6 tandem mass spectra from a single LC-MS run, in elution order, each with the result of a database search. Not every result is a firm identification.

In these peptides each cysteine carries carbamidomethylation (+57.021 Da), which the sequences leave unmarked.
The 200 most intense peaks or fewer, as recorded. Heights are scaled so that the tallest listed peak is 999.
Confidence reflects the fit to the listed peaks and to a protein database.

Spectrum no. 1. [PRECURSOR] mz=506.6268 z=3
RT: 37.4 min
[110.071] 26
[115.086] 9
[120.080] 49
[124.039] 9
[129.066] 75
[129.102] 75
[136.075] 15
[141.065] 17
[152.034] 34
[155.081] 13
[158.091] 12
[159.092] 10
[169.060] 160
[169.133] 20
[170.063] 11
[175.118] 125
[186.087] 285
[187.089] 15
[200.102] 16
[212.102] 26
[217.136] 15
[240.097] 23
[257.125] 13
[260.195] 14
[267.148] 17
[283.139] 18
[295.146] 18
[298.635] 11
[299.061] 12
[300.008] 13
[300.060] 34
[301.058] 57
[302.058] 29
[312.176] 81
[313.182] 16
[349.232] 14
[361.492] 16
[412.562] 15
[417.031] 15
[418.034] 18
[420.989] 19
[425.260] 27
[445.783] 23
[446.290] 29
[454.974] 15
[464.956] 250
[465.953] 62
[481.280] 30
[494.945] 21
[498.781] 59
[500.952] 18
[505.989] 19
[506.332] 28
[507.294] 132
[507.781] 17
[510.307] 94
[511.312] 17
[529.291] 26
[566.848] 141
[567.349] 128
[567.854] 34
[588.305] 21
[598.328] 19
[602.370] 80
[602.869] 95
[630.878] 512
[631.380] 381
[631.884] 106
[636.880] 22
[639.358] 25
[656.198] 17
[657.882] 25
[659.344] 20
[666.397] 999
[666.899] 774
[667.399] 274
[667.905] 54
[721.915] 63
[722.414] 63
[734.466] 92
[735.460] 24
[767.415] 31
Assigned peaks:
- y1 +R, 175.118
- y2 +H, 312.176
- y3 +I, 425.260
- y6 +PVL, 734.466
- y7²⁺ +R, 445.783
- y8²⁺ +E, 510.307
- y9²⁺ +L, 566.848
- y10²⁺ +A, 602.370
- y11²⁺ +G, 630.878
- y12²⁺ +A, 666.397
- b2 +GQ, 186.087
- b3 +A, 257.125
- y2-NH3, 295.146
- y12-NH3²⁺, 657.882
- y13-NH3²⁺, 721.915
- b2-NH3, 169.060
- b3-NH3, 240.097
- a2, 158.091
- internal-AG, 129.066
- internal-QA, 200.102
- H immonium, 110.071
- b2-NH3+i, 170.063
- b2+i, 187.089
- y2+i, 313.182
- y9²⁺+i, 567.349
- y9²⁺+2i, 567.854
- y10²⁺+i, 602.869
- y11²⁺+i, 631.380
- y11²⁺+2i, 631.884
- y12²⁺+i, 666.899
- y12²⁺+2i, 667.399
- y12²⁺+3i, 667.905
- y13-NH3²⁺+i, 722.414
Best match: GQAGALERPVLIHR selected as M+1
Estimated probability: 0.90
PTMs: none
Order taken from the database: G1-Q2, P9-L11

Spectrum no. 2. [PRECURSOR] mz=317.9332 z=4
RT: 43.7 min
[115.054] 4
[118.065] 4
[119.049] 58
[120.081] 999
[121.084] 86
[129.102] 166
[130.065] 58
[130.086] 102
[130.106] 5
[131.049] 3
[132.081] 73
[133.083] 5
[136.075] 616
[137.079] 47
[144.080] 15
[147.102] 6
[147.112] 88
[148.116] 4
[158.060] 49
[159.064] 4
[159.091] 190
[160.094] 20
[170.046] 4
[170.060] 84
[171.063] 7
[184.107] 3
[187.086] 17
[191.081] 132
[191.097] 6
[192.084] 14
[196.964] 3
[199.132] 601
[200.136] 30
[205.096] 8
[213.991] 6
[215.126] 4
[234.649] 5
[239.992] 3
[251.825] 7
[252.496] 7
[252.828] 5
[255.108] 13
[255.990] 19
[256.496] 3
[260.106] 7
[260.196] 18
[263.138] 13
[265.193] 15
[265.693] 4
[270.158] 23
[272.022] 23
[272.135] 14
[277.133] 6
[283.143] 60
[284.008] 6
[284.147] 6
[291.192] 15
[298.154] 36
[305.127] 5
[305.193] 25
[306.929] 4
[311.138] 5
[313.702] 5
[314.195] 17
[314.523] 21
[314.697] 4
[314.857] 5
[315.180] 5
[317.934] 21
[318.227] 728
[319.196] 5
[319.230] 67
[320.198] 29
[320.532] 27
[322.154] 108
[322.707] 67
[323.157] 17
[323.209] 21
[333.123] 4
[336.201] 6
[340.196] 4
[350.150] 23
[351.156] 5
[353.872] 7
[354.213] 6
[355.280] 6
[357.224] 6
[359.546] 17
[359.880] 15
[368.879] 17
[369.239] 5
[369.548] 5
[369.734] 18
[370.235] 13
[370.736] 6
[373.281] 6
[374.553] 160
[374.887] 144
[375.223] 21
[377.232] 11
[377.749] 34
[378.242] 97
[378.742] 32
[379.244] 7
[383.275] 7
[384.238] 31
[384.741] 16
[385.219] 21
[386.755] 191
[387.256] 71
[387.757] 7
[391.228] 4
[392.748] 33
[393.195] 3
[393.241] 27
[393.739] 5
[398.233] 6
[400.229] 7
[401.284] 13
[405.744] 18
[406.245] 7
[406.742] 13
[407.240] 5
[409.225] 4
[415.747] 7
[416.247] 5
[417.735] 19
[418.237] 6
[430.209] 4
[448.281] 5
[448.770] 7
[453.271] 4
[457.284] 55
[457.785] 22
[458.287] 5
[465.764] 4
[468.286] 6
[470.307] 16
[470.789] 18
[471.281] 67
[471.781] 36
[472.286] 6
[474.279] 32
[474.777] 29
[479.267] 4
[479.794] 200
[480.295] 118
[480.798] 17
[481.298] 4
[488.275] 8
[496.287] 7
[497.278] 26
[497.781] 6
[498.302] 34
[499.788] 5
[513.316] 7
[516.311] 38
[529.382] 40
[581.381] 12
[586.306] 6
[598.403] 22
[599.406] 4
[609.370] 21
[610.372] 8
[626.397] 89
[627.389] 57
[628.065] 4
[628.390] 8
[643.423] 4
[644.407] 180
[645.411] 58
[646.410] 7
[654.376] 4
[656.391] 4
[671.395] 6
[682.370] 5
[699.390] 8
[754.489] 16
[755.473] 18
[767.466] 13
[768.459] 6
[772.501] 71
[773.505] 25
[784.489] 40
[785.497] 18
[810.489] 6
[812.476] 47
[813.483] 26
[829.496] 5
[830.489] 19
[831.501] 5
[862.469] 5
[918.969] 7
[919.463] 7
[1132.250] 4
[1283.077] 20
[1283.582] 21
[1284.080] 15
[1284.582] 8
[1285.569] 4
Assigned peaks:
- y1 +K, 147.112
- y2 +L, 260.196
- y3 +L, 373.281
- y4 +R, 529.382
- y4²⁺, 265.193
- y5 +D, 644.407
- y5²⁺, 322.707
- y6 +K, 772.501
- y6²⁺, 386.755
- y7²⁺ +W, 479.794
- y7³⁺, 320.198
- y8³⁺ +Y, 374.553
- b2 +FY, 311.138
- y1-H2O, 129.102
- y1-NH3, 130.086
- y5-H2O, 626.397
- y5-H2O²⁺, 313.702
- y5-NH3²⁺, 314.195
- y6-H2O, 754.489
- y6-NH3, 755.473
- y6-H2O²⁺, 377.749
- y6-NH3²⁺, 378.242
- y7-H2O²⁺, 470.789
- y7-NH3²⁺, 471.281
- a2, 283.143
- p⁴⁺, 317.934
- internal-DR, 272.135
- internal-WK, 315.180
- internal-YW-CO, 322.154
- internal-YW, 350.150
- internal-RLL, 383.275
- internal-DRL, 385.219
- internal-KDR, 400.229
- internal-WKD, 430.209
- internal-DRLL, 498.302
- internal-KDRL, 513.316
- internal-WKDR, 586.306
- F immonium, 120.081
- Y immonium, 136.075
- W immonium, 159.091
- F immonium+i, 121.084
- y1-H2O+i, 130.106
- Y immonium+i, 137.079
- y1+i, 148.116
- W immonium+i, 160.094
- y4²⁺+i, 265.693
- a2+i, 284.147
- y5-NH3²⁺+i, 314.697
- y7³⁺+i, 320.532
- internal-YW-CO+i, 323.157
- y5²⁺+i, 323.209
- internal-YW+i, 351.156
- y8³⁺+i, 374.887
- y8³⁺+2i, 375.223
- y6-NH3²⁺+i, 378.742
- y6-NH3²⁺+2i, 379.244
- y6²⁺+i, 387.256
- y6²⁺+2i, 387.757
- y7-NH3²⁺+i, 471.781
- y7-NH3²⁺+2i, 472.286
- y7²⁺+i, 480.295
- y7²⁺+2i, 480.798
- y7²⁺+3i, 481.298
- y5+i, 645.411
- y5+2i, 646.410
- y6+i, 773.505
Best match: FYWKDRLLK
Estimated probability: 0.99
PTMs: none
Order taken from the database: none

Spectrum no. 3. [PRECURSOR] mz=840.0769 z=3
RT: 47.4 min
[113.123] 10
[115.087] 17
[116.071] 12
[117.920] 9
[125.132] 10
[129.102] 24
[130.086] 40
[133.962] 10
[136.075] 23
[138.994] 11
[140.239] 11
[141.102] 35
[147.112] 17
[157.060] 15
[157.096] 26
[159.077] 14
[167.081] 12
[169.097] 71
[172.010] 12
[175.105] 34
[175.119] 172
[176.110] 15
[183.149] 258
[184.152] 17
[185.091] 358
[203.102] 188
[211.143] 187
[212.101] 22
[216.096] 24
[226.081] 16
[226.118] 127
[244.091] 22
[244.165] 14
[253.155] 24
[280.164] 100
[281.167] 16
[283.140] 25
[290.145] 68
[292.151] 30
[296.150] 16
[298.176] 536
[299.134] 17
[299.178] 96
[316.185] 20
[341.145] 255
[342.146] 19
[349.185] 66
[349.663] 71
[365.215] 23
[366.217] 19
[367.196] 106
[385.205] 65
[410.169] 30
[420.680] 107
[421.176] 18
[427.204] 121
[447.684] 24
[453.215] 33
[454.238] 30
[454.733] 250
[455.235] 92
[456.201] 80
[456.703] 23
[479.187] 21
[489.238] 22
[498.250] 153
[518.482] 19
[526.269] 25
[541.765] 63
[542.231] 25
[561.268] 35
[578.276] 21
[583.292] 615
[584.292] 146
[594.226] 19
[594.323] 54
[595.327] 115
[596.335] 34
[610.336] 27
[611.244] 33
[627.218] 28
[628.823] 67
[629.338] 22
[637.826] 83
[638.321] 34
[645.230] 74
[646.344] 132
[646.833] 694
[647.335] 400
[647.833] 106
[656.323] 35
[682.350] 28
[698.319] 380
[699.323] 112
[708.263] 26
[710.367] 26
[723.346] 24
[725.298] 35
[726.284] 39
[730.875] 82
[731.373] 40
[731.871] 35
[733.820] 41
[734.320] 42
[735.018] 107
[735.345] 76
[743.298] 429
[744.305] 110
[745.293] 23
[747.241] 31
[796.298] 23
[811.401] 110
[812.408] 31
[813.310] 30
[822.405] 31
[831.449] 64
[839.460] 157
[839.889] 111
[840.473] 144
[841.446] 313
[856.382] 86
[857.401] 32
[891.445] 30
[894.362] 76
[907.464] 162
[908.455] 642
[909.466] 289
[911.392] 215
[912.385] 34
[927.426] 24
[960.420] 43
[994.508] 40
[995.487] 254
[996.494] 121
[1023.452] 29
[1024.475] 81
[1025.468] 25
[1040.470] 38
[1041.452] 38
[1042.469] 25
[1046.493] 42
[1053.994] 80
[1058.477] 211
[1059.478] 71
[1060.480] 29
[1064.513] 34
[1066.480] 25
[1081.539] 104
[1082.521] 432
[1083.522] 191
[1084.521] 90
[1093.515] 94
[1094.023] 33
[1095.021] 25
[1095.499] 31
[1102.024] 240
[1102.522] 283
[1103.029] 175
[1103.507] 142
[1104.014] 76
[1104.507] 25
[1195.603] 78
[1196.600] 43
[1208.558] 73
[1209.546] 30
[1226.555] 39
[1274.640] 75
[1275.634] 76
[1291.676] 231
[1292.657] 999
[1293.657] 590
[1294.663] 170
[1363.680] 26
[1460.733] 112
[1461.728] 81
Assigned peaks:
- y1 +R, 175.119
- y2 +D, 290.145
- y3 +H, 427.204
- y4 +V, 526.269
- y5 +G, 583.292
- y5²⁺, 292.151
- y8 +PLN, 907.464
- y8²⁺, 454.238
- y9 +S, 994.508
- y10 +S, 1081.539
- y12 +PL, 1291.676
- y12²⁺, 646.344
- y9-NH3²⁺, 489.238
- y10-NH3, 1064.513
- y12-NH3, 1274.640
- y12-NH3²⁺, 637.826
- y16-NH3²⁺, 822.405
- a1, 116.071
- y5+i, 584.292
- y12-NH3+i, 1275.634
Best match: (+42.01)-TTLPQDCSNPAPLSSPLNGVHDR
Estimated probability: 0.90
PTMs: acetylation on the N-terminus
Order taken from the database: T1-A11, P12-L13, P16-N18

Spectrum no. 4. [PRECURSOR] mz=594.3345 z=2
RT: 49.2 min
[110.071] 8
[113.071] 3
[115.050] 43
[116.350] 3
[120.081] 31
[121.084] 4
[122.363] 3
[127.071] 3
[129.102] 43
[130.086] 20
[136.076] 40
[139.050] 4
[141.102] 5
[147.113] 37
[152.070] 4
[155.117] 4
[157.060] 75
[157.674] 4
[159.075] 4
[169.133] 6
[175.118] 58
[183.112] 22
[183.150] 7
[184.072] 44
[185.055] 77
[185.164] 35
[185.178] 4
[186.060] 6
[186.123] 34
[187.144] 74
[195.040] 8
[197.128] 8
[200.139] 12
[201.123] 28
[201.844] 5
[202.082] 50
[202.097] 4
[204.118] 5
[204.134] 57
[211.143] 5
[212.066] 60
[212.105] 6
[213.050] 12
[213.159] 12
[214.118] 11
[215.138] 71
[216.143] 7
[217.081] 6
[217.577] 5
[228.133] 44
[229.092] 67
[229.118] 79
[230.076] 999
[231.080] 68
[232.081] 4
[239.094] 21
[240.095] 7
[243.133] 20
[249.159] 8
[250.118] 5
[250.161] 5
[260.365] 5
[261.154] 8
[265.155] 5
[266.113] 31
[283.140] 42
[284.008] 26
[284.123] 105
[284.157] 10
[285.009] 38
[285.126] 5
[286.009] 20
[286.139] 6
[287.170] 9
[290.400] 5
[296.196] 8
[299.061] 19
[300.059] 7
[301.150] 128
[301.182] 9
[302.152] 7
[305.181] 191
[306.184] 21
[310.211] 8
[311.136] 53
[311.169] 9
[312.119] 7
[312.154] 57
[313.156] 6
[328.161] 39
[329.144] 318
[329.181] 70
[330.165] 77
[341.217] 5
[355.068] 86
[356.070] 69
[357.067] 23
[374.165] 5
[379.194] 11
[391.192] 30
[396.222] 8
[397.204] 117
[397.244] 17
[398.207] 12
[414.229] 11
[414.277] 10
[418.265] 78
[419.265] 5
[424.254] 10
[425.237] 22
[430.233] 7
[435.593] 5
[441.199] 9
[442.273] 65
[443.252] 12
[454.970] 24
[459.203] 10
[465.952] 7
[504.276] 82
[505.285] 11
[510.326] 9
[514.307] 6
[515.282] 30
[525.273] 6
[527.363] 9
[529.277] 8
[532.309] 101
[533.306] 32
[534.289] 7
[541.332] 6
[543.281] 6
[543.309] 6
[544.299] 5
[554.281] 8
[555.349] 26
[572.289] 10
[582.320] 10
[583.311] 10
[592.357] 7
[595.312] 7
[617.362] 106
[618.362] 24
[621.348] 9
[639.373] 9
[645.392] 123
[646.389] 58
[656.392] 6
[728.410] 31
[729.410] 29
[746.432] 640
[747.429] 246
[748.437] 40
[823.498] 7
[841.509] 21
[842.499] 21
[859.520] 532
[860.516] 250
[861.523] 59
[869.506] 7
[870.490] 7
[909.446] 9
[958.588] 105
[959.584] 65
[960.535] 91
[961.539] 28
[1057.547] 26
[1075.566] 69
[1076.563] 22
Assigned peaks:
- y1 +K, 147.113
- y2 +G, 204.134
- y3 +T, 305.181
- y4 +I, 418.265
- y5 +N, 532.309
- y6 +L, 645.392
- y7 +T, 746.432
- y8 +I, 859.520
- y9 +V, 958.588
- b2 +NN(+0.98), 230.076
- b3 +V, 329.144
- b5 +IT, 543.281
- y1-H2O, 129.102
- y1-NH3, 130.086
- y2-H2O, 186.123
- y3-H2O, 287.170
- y5-NH3, 515.282
- y8-H2O, 841.509
- y8-NH3, 842.499
- b2-H2O, 212.066
- b2-NH3, 213.050
- b3-H2O, 311.136
- b3-NH3, 312.119
- a2, 202.082
- a3, 301.150
- internal-TG, 159.075
- internal-VI-CO, 185.164
- internal-IT-CO, 187.144
- internal-IT-H2O, 197.128
- internal-LN-CO, 200.139
- internal-VI, 213.159
- internal-IT, 215.138
- internal-LN, 228.133
- internal-TLN-H2O, 311.169
- internal-TLN, 329.181
- internal-LNI, 341.217
- internal-IT+i, 216.143
- b2+i, 231.080
- b2+2i, 232.081
- a3+i, 302.152
- y3+i, 306.184
- y4+i, 419.265
- y7+i, 747.429
- y7+2i, 748.437
- y8+i, 860.516
- y8+2i, 861.523
- y9+i, 959.584
Best match: NN(+0.98)VITLNITGK
Estimated probability: 0.65
Other possibilities: N(+0.98)NVITLNITGK, 0.30
The doubt is over which residue is modified.

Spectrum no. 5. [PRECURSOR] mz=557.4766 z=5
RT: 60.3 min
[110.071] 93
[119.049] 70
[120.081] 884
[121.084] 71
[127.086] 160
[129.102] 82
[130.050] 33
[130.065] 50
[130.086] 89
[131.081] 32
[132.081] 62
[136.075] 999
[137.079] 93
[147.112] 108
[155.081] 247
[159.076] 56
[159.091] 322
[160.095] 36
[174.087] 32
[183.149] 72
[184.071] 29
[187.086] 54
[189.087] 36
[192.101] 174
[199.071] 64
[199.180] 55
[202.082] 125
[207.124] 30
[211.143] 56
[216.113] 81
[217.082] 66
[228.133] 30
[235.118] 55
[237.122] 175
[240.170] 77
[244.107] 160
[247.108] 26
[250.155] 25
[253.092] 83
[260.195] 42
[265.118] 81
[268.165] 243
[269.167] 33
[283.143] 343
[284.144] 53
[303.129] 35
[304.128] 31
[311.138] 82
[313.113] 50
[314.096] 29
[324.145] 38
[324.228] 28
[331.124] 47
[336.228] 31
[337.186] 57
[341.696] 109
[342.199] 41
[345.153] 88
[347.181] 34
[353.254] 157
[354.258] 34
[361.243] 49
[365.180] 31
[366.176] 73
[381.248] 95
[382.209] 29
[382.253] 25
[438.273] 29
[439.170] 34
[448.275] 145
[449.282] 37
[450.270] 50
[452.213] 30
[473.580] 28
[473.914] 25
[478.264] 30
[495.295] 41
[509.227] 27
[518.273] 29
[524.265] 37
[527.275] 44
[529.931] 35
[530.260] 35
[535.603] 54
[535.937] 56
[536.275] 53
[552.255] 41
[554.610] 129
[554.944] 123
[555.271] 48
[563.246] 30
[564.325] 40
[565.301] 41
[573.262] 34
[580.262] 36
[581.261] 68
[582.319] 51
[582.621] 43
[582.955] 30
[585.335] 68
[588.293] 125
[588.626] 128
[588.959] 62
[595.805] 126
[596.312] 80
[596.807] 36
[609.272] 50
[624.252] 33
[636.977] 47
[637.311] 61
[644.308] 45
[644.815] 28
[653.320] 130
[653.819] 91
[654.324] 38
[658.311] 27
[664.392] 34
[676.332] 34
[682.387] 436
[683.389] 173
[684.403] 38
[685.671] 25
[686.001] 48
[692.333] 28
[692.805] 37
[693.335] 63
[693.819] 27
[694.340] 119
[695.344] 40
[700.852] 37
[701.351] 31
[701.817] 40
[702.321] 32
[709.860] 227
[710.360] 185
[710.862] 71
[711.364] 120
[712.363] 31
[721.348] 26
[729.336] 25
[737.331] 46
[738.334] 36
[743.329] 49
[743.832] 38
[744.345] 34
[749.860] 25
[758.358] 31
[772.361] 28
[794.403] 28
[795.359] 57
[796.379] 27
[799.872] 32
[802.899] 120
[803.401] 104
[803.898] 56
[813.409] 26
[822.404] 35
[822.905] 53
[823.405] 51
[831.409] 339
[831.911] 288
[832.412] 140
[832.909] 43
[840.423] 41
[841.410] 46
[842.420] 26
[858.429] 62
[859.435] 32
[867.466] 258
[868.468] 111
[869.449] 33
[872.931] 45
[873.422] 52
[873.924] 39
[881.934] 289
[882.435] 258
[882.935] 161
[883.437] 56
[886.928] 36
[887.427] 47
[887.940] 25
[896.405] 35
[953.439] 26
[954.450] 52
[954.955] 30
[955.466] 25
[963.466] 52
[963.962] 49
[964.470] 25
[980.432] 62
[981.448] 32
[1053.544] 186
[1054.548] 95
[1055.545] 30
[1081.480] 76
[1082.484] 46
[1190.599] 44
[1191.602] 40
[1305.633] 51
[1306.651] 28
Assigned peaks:
- y1 +K, 147.112
- y2 +I, 260.195
- y3 +T, 361.243
- y4 +S, 448.275
- y5 +H, 585.335
- y6 +P, 682.387
- y6²⁺, 341.696
- y6³⁺, 228.133
- y8 +GQ, 867.466
- y9 +W, 1053.544
- y9²⁺, 527.275
- y10 +H, 1190.599
- y10²⁺, 595.805
- y11 +D, 1305.633
- y11²⁺, 653.320
- y12²⁺ +L, 709.860
- y12³⁺, 473.580
- y13²⁺ +W, 802.899
- y13³⁺, 535.603
- y14²⁺ +G, 831.409
- y14³⁺, 554.610
- y15²⁺ +T, 881.934
- y15³⁺, 588.293
- y16²⁺ +Y, 963.466
- b2 +GP, 155.081
- b3 +L, 268.165
- b4 +I, 381.248
- b5 +N, 495.295
- b6 +S, 582.319
- b8 +EF, 858.429
- y1-H2O, 129.102
- y1-NH3, 130.086
- y9-H2O²⁺, 518.273
- y11-H2O²⁺, 644.308
- y12-H2O²⁺, 700.852
- y14-H2O²⁺, 822.404
- y15-H2O²⁺, 872.931
- b3-H2O, 250.155
- b5-NH3, 478.264
- b6-NH3, 565.301
- b7-NH3, 694.340
- b8-H2O, 840.423
- b8-NH3, 841.410
- a2, 127.086
- a3, 240.170
- a4, 353.254
- internal-TG-CO, 131.081
- internal-TG, 159.076
- internal-NS-CO, 174.087
- internal-PL-CO, 183.149
- internal-NS-H2O, 184.071
- internal-ST, 189.087
- internal-SE-H2O, 199.071
- internal-NS, 202.082
- internal-PH-CO, 207.124
- internal-PL, 211.143
- internal-GW-CO, 216.113
- internal-SE, 217.082
- internal-PH, 235.118
- internal-YT-CO, 237.122
- internal-GW, 244.107
- internal-YT-H2O, 247.108
- internal-DH, 253.092
- internal-YT, 265.118
- internal-FY-CO, 283.143
- internal-FY, 311.138
- internal-NSE-H2O, 313.113
- internal-HW, 324.145
- internal-PLI, 324.228
- internal-NSE, 331.124
- internal-TGW, 345.153
- internal-LDH, 366.176
- internal-PLIN, 438.273
- internal-DHW, 439.170
- internal-HWGQ, 509.227
- internal-WLDH, 552.255
- H immonium, 110.071
- F immonium, 120.081
- Y immonium, 136.075
- W immonium, 159.091
- F immonium+i, 121.084
- Y immonium+i, 137.079
- W immonium+i, 160.095
- b3+i, 269.167
- internal-FY-CO+i, 284.144
- y6²⁺+i, 342.199
- a4+i, 354.258
- b4+i, 382.253
- y4+i, 449.282
- y12³⁺+i, 473.914
- y13³⁺+i, 535.937
- y13³⁺+2i, 536.275
- y14³⁺+i, 554.944
- y15³⁺+i, 588.626
- y15³⁺+2i, 588.959
- y10²⁺+i, 596.312
- y11-H2O²⁺+i, 644.815
- y11²⁺+i, 653.819
- y11²⁺+2i, 654.324
- y6+i, 683.389
- b7-NH3+i, 695.344
- y12-H2O²⁺+i, 701.351
- y12²⁺+i, 710.360
- y12²⁺+2i, 710.862
- y12²⁺+3i, 711.364
- y13²⁺+i, 803.401
- y13²⁺+2i, 803.898
- y14-H2O²⁺+i, 822.905
- y14-H2O²⁺+2i, 823.405
- y14²⁺+i, 831.911
- y14²⁺+2i, 832.412
- y14²⁺+3i, 832.909
- b8-NH3+i, 842.420
- b8+i, 859.435
- y8+i, 868.468
- y15²⁺+i, 882.435
- y15²⁺+2i, 882.935
- y15²⁺+3i, 883.437
- y16²⁺+i, 963.962
- y16²⁺+2i, 964.470
- y9+i, 1054.548
- y9+2i, 1055.545
- y10+i, 1191.602
Best match: GPLINSEFYTGWLDHWGQPHSTIK
Estimated probability: 0.99
PTMs: none
Order taken from the database: G1-P2, E7-F8, G17-Q18

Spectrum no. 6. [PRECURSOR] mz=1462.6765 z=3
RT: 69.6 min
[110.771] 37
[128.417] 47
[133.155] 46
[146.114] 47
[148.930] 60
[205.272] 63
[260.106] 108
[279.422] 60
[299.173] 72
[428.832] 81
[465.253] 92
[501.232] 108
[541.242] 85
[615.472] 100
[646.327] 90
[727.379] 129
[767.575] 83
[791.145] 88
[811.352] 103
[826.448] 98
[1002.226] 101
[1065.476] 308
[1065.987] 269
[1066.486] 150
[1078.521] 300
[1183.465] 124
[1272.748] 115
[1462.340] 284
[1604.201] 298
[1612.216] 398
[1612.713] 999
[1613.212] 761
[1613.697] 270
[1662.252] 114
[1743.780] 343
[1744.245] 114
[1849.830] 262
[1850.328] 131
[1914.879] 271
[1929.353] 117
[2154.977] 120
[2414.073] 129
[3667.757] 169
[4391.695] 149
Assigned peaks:
- y5, 727.379
- y6 +V, 826.448
- y19, 2414.073
- y25²⁺, 1612.713
- y26²⁺ +V, 1662.252
- y27²⁺ +Y, 1743.780
- y30²⁺ +IQT, 1914.879
- b3 +MAG, 260.106
- y25-NH3²⁺, 1604.201
- y29-NH3²⁺, 1849.830
- b6-NH3, 541.242
- internal-LNA, 299.173
- internal-PWNFHE, 811.352
- y25²⁺+i, 1613.212
- y29-NH3²⁺+i, 1850.328
Best match: MAGLNAIQTYVPWNFHEPWPGQ(+0.98)YQFSEDHDVEYFLR
Estimated probability: 0.30
Other possibilities: MAGLNAIQTYVPWN(+0.98)FHEPWPGQYQFSEDHDVEYFLR, 0.30; MAGLNAIQTYVPWNFHEPWPGQYQ(+0.98)FSEDHDVEYFLR, 0.25
The doubt is over which residue is modified.

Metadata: The biological material was derived from Homo sapiens. Digestion enzyme: trypsin. Fragmentation: HCD.